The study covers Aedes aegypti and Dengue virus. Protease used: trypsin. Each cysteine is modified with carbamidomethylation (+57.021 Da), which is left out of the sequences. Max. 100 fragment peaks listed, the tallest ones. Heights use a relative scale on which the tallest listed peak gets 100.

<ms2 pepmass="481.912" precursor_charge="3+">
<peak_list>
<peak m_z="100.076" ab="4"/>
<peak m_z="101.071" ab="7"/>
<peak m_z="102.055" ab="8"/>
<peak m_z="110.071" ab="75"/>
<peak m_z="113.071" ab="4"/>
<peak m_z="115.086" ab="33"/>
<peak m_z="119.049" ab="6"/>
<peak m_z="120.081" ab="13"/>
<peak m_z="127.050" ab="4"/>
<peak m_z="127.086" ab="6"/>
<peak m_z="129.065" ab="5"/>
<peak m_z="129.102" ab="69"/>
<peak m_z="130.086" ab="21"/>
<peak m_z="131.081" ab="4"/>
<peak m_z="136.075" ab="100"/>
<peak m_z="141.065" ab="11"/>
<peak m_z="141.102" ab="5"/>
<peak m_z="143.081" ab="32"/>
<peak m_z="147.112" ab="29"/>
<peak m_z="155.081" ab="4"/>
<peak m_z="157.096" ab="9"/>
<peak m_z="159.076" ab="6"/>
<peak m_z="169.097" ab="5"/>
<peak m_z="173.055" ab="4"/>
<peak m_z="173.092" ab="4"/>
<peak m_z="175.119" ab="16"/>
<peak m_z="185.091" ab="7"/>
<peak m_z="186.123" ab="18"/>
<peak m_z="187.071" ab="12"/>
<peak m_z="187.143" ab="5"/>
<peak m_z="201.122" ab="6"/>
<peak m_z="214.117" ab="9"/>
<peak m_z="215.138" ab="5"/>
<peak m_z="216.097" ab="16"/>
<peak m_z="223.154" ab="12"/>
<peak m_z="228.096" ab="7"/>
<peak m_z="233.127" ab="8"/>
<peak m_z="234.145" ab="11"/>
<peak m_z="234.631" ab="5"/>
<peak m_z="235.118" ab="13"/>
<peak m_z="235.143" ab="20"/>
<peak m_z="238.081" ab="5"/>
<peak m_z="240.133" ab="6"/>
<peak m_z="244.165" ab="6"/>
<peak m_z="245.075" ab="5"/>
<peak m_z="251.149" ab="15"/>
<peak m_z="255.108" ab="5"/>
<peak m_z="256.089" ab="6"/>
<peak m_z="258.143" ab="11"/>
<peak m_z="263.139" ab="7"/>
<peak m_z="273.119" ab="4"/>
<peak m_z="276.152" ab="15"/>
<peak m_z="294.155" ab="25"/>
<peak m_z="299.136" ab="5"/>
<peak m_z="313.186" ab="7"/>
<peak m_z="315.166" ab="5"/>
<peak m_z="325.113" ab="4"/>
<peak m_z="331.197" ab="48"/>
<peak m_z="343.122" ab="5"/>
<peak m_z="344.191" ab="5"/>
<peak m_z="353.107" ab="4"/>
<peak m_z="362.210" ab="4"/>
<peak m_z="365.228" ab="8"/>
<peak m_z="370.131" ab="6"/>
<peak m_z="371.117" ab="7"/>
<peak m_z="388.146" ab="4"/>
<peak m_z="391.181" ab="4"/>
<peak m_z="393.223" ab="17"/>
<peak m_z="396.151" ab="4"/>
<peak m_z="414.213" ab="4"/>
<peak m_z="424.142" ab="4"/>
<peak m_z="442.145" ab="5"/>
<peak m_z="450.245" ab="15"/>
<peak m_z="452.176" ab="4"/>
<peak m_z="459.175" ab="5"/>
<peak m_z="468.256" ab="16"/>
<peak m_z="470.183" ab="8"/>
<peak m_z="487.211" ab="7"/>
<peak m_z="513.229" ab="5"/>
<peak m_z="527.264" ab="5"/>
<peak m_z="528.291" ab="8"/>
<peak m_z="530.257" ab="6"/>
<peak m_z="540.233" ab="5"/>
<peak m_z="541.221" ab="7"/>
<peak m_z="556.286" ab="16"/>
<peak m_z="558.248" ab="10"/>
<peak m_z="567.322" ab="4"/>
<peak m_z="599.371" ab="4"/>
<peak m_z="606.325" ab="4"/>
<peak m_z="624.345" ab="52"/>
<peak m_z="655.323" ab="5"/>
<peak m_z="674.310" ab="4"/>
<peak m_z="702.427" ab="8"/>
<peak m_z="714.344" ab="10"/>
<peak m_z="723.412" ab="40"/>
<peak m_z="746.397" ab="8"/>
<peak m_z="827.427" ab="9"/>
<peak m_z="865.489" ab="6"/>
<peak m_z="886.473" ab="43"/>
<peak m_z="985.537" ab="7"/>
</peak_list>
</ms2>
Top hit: AN[+0.9840]GTNVYVGVHPSK
Estimated confidence: 0.98
Other candidates: none in contention
Modifications: deamidation on N2; Chemical formula: C63H98N18O21; Calculated mass: 1442.7154 Da; Share of listed intensity explained: 62%; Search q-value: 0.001; Observed mass: 1442.714 Da
Fragment assignments: 147.11 y1, 234.15 y2, 331.20 y3, 468.26 y4, 234.63 y4(2+), 567.32 y5, 624.35 y6, 723.41 y7, 362.21 y7(2+), 886.47 y8, 985.54 y9, 187.07 b2, 558.25 b6, 129.10 y1-H2O, 130.09 y1-NH3, 313.19 y3-H2O, 157.10 y3-H2O(2+), 450.25 y4-H2O, 540.23 b6-H2O, 541.22 b6-NH3, 159.08 a2, 216.10 a3, 530.26 a6, 173.06 internal-N[+0.9840]G, 185.09 internal-PS, 186.12 internal-NV-CO, 214.12 internal-NV, 235.12 internal-HP, 235.14 internal-VY-CO, 255.11 internal-GTN-H2O, 263.14 internal-VY, 273.12 internal-GTN, 294.16 internal-GVH, 315.17 internal-TNV, 388.15 internal-N[+0.9840]GTN, 393.22 internal-VGVH, 110.07 imm H, 136.08 imm Y